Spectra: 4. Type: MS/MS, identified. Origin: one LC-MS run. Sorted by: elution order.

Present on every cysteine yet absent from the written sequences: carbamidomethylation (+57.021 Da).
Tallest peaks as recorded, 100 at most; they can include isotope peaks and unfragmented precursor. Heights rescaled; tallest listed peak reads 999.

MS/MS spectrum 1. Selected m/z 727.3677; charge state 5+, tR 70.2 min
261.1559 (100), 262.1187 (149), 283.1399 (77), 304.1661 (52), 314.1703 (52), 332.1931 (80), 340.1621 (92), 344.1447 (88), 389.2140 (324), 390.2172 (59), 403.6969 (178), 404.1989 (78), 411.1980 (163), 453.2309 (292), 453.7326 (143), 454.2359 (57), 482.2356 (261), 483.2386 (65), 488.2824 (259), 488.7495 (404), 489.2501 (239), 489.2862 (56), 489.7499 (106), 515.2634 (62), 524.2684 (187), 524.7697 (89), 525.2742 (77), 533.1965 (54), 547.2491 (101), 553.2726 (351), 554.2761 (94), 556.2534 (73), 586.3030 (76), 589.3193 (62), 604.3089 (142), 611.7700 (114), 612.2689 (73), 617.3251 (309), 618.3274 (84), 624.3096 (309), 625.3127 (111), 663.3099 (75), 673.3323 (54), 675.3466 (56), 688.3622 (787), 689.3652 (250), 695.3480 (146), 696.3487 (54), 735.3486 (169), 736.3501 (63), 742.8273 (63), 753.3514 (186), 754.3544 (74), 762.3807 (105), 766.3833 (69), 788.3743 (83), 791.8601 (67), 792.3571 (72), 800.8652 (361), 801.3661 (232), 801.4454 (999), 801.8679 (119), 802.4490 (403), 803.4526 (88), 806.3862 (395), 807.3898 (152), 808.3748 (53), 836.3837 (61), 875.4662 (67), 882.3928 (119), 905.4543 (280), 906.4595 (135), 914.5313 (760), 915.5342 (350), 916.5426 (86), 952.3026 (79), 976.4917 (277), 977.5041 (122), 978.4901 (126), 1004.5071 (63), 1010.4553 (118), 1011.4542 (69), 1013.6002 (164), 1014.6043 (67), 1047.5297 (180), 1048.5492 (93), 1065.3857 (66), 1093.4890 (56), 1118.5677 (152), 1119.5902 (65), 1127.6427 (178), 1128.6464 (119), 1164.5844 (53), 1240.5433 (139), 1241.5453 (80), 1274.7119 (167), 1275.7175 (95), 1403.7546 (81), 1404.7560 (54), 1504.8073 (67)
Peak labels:
| m/z | ion |
|---|---|
| 261.16 | y2 |
| 332.19 | y3 |
| 389.21 | y4 |
| 488.28 | y5 |
| 617.33 | y6 |
| 688.36 | y7 |
| 801.45 | y8 |
| 914.53 | y9 |
| 1013.60 | y10 |
| 1127.64 | y11 |
| 1274.71 | y12 |
| 1403.75 | y13 |
| 1504.81 | y14 |
| 304.17 | b3 |
| 604.31 | b7 |
| 735.35 | b8 |
| 806.39 | b9 |
| 905.45 | b10 |
| 976.49 | b11 |
| 1047.53 | b12 |
| 1118.57 | b13 |
| 515.26 | b6-18 |
| 586.30 | b7-18 |
| 788.37 | b9-18 |
| 262.12 | FN internal |
| 283.14 | PGAG internal |
| 314.17 | LAE internal |
| 340.16 | PGAGG internal |
| 411.20 | PGAGGA internal |
| 390.22 | y4 isotope |
| 489.29 | y5 isotope |
| 618.33 | y6 isotope |
| 689.37 | y7 isotope |
| 736.35 | b8 isotope |
| 802.45 | y8 isotope |
| 803.45 | y8 2nd isotope |
| 807.39 | b9 isotope |
| 906.46 | b10 isotope |
| 915.53 | y9 isotope |
| 916.54 | y9 2nd isotope |
| 1014.60 | y10 isotope |
| 1128.65 | y11 isotope |
| 1275.72 | y12 isotope |
| 1404.76 | y13 isotope |
First choice: FGVSAAAMAVAAAPGAGGAAAAEEQTEFNVILAEVGANK with an M+1 precursor
Est. probability: 99%
Theoretical neutral mass: 3630.7988 Da
Neutral mass: 3631.802 Da (M+1 peak)

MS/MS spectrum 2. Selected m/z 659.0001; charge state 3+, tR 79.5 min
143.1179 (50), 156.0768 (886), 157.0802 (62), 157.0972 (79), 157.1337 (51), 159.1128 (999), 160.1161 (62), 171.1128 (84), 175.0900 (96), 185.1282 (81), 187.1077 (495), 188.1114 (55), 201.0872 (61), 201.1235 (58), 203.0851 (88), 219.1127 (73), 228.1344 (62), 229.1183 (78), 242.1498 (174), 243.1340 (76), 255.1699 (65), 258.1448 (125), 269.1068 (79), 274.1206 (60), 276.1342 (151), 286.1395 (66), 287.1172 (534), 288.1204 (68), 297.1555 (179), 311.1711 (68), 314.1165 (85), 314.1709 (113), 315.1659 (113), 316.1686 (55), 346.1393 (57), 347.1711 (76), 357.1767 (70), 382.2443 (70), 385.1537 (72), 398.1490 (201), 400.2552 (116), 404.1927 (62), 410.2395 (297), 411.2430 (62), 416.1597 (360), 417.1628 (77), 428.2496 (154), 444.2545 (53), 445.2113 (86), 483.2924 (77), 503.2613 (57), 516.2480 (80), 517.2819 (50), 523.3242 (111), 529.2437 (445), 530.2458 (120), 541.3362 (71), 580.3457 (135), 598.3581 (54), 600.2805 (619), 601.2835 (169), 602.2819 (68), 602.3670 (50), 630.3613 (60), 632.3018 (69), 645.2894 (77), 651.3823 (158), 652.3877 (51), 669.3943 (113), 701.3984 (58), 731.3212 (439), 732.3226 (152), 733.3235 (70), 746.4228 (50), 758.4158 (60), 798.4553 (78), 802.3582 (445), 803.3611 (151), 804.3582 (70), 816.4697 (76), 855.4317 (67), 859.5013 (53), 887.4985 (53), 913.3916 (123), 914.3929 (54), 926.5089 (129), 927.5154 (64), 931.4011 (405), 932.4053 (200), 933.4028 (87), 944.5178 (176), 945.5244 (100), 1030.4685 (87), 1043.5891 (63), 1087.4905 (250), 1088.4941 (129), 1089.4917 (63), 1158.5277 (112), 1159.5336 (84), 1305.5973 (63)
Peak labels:
| m/z | ion |
|---|---|
| 156.08 | y1 |
| 287.12 | y2 |
| 416.16 | y3 |
| 529.24 | y4 |
| 600.28 | y5 |
| 731.32 | y6 |
| 802.36 | y7 |
| 931.40 | y8 |
| 1030.47 | y9 |
| 1087.49 | y10 |
| 1158.53 | y11 |
| 1305.60 | y12 |
| 187.11 | b2 |
| 258.14 | b3 |
| 315.17 | b4 |
| 428.25 | b5 |
| 541.34 | b6 |
| 598.36 | b7 |
| 669.39 | b8 |
| 887.50 | b10 |
| 944.52 | b11 |
| 1043.59 | b12 |
| 269.11 | y2-18 |
| 398.15 | y3-18 |
| 913.39 | y8-18 |
| 297.16 | b4-18 |
| 410.24 | b5-18 |
| 523.32 | b6-18 |
| 580.35 | b7-18 |
| 651.38 | b8-18 |
| 798.46 | b9-18 |
| 926.51 | b11-18 |
| 159.11 | a2 |
| 400.26 | a5 |
| 859.50 | a10 |
| 143.12 | VA-28 internal |
| 157.10 | GV internal |
| 157.13 | AL-28 internal |
| 171.11 | VA internal |
| 175.09 | AM-28 internal |
| 185.13 | AL internal |
| 201.09 | EA internal |
| 201.12 | VE-28 internal |
| 203.09 | AM internal |
| 219.11 | AF internal |
| 228.13 | VAG internal |
| 229.12 | VE internal |
| 242.15 | AGL internal |
| 243.13 | LE internal |
| 274.12 | AMA internal |
| 276.13 | GAF internal |
| 286.14 | GVE internal |
| 314.17 | ALE internal |
| 316.17 | MAL internal |
| 347.17 | GAFA internal |
| 357.18 | AGVE internal |
| 445.21 | MALE internal |
| 157.08 | y1 isotope |
| 160.12 | a2 isotope |
| 188.11 | b2 isotope |
| 288.12 | y2 isotope |
| 411.24 | b5-18 isotope |
| 417.16 | y3 isotope |
| 530.25 | y4 isotope |
| 601.28 | y5 isotope |
| 602.28 | y5 2nd isotope |
| 652.39 | b8-18 isotope |
| 732.32 | y6 isotope |
| 733.32 | y6 2nd isotope |
| 803.36 | y7 isotope |
| 804.36 | y7 2nd isotope |
| 914.39 | y8-18 isotope |
| 927.52 | b11-18 isotope |
| 932.41 | y8 isotope |
| 933.40 | y8 2nd isotope |
| 945.52 | b11 isotope |
| 1088.49 | y10 isotope |
| 1089.49 | y10 2nd isotope |
| 1159.53 | y11 isotope |
First choice: SVAGLLGAFAGVEAMALEMH with an M+1 precursor
Est. probability: 99%
Theoretical neutral mass: 1972.9751 Da
Neutral mass: 1973.978 Da (M+1 peak)

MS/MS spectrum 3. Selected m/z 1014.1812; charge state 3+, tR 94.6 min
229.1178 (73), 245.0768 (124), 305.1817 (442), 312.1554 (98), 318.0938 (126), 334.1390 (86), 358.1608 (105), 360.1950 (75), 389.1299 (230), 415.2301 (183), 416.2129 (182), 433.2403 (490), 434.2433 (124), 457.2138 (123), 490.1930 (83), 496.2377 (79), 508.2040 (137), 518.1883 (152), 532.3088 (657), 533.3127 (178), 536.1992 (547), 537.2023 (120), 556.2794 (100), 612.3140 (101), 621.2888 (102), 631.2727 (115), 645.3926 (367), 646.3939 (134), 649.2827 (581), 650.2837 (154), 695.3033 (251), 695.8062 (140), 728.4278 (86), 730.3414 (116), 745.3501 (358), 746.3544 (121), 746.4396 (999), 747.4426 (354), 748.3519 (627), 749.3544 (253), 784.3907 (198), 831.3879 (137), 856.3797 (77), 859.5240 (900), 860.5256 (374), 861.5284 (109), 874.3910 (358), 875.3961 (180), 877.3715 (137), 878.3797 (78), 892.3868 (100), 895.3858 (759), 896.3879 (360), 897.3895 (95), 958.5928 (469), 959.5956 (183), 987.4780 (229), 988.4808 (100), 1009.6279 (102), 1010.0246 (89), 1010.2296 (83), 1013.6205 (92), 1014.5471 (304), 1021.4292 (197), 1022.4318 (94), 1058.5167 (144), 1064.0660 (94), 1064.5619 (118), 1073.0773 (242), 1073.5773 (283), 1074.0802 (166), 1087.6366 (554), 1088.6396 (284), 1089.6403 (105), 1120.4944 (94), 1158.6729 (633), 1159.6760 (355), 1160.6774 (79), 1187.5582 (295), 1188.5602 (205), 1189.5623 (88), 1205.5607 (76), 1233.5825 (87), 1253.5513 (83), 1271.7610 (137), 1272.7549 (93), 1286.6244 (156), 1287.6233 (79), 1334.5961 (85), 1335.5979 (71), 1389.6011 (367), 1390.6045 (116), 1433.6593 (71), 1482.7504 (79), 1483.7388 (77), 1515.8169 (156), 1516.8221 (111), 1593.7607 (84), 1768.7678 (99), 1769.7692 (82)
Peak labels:
| m/z | ion |
|---|---|
| 305.18 | y3 |
| 433.24 | y4 |
| 532.31 | y5 |
| 645.39 | y6 |
| 746.44 | y7 |
| 859.52 | y8 |
| 958.59 | y9 |
| 1087.64 | y10 |
| 1158.67 | y11 |
| 1271.76 | y12 |
| 1515.82 | y14 |
| 1073.08 | y21^2 |
| 318.09 | b3 |
| 389.13 | b4 |
| 536.20 | b5 |
| 649.28 | b6 |
| 748.35 | b7 |
| 895.39 | b8 |
| 1253.55 | b12 |
| 1768.77 | b17 |
| 415.23 | y4-18 |
| 416.21 | y4-17 |
| 728.43 | y7-18 |
| 1064.07 | y21-18^2 |
| 518.19 | b5-18 |
| 631.27 | b6-18 |
| 730.34 | b7-18 |
| 831.39 | b8-64 |
| 877.37 | b8-18 |
| 508.20 | a5 |
| 621.29 | a6 |
| 229.12 | LD internal |
| 245.08 | DE internal |
| 334.14 | DAF internal |
| 358.16 | LDE internal |
| 360.20 | IVM[Oxidation] internal |
| 434.24 | y4 isotope |
| 533.31 | y5 isotope |
| 537.20 | b5 isotope |
| 646.39 | y6 isotope |
| 650.28 | b6 isotope |
| 747.44 | y7 isotope |
| 749.35 | b7 isotope |
| 860.53 | y8 isotope |
| 861.53 | y8 2nd isotope |
| 878.38 | b8-18 isotope |
| 896.39 | b8 isotope |
| 897.39 | b8 2nd isotope |
| 959.60 | y9 isotope |
| 1064.56 | y21-18^2 isotope |
| 1073.58 | y21^2 isotope |
| 1074.08 | y21^2 2nd isotope |
| 1088.64 | y10 isotope |
| 1089.64 | y10 2nd isotope |
| 1159.68 | y11 isotope |
| 1160.68 | y11 2nd isotope |
| 1272.75 | y12 isotope |
| 1516.82 | y14 isotope |
| 1769.77 | b17 isotope |
First choice: N[Deamidated]SDAFIVM[Oxidation]PGGFGTLDELAEVLTLVQTGK with an M+1 precursor
Est. probability: 90%
Theoretical neutral mass: 3038.5158 Da
Neutral mass: 3039.522 Da (M+1 peak)

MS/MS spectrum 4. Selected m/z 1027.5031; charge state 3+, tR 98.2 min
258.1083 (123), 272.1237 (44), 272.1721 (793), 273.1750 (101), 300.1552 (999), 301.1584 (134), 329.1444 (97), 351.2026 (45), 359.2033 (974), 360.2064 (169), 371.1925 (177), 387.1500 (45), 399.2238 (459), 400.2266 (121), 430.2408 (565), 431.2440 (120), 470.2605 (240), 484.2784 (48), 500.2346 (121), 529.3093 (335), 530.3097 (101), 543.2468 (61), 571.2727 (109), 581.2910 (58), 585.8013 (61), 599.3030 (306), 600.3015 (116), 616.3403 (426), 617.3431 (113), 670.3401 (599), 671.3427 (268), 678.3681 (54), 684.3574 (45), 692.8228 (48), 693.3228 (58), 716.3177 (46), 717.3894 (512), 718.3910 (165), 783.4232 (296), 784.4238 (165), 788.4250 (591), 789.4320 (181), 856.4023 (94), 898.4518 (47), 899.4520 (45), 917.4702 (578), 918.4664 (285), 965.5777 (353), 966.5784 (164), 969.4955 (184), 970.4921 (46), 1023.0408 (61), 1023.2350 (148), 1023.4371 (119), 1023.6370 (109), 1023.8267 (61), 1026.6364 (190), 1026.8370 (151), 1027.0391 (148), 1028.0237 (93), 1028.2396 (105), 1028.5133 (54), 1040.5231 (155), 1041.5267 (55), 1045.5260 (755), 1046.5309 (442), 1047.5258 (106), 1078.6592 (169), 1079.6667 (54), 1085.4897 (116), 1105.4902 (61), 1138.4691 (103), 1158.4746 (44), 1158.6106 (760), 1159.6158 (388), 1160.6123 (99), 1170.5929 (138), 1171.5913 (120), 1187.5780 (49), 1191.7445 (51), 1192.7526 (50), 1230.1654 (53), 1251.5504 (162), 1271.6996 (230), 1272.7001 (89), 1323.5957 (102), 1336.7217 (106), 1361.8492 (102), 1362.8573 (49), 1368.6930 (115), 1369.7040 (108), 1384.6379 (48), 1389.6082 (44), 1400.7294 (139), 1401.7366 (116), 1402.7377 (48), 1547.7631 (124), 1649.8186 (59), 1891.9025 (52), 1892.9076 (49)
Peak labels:
| m/z | ion |
|---|---|
| 272.17 | y2 |
| 359.20 | y3 |
| 430.24 | y4 |
| 529.31 | y5 |
| 616.34 | y6 |
| 717.39 | y7 |
| 788.43 | y8 |
| 917.47 | y9 |
| 1045.53 | y10 |
| 1158.61 | y11 |
| 1271.70 | y12 |
| 1400.73 | y13 |
| 1547.76 | y14 |
| 1891.90 | y17 |
| 300.16 | b3 |
| 399.22 | b4 |
| 470.26 | b5 |
| 599.30 | b6 |
| 670.34 | b7 |
| 783.42 | b8 |
| 898.45 | b9 |
| 969.50 | b10 |
| 1040.52 | b11 |
| 581.29 | b6-18 |
| 1026.84 | parent^3 |
| 258.11 | QE internal |
| 272.12 | AEA internal |
| 329.14 | QEA internal |
| 371.19 | LQE internal |
| 484.28 | ELLQ internal |
| 273.18 | y2 isotope |
| 301.16 | b3 isotope |
| 360.21 | y3 isotope |
| 400.23 | b4 isotope |
| 431.24 | y4 isotope |
| 530.31 | y5 isotope |
| 600.30 | b6 isotope |
| 617.34 | y6 isotope |
| 671.34 | b7 isotope |
| 718.39 | y7 isotope |
| 784.42 | b8 isotope |
| 789.43 | y8 isotope |
| 899.45 | b9 isotope |
| 918.47 | y9 isotope |
| 970.49 | b10 isotope |
| 1041.53 | b11 isotope |
| 1046.53 | y10 isotope |
| 1047.53 | y10 2nd isotope |
| 1159.62 | y11 isotope |
| 1160.61 | y11 2nd isotope |
| 1272.70 | y12 isotope |
| 1401.74 | y13 isotope |
| 1402.74 | y13 2nd isotope |
| 1892.91 | y17 isotope |
First choice: DALVAEAIDAAFDQTM[Oxidation]ELLQEATSVASPR with an M+2 precursor
Est. probability: 99%
Theoretical neutral mass: 3077.4863 Da
Neutral mass: 3079.487 Da (M+2 peak)

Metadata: Taxon: Cupriavidus necator H16. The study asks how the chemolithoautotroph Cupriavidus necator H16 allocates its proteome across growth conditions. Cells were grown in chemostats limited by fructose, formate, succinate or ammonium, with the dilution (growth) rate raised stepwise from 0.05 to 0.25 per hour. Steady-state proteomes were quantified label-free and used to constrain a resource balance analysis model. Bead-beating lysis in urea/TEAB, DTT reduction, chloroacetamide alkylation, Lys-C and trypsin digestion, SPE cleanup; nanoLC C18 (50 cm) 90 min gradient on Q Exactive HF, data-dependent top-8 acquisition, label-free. Experimental condition: strain: H16 (DSM 428); genome: GCA_000009285.2; material: whole cells; setting: chemostat steady state; medium: minimal medium, ammonium limitation (fructose carbon source); dilution rate: 0.20 per hour. The protease here was trypsin. How were the spectra acquired? On Q Exactive HF, using HCD.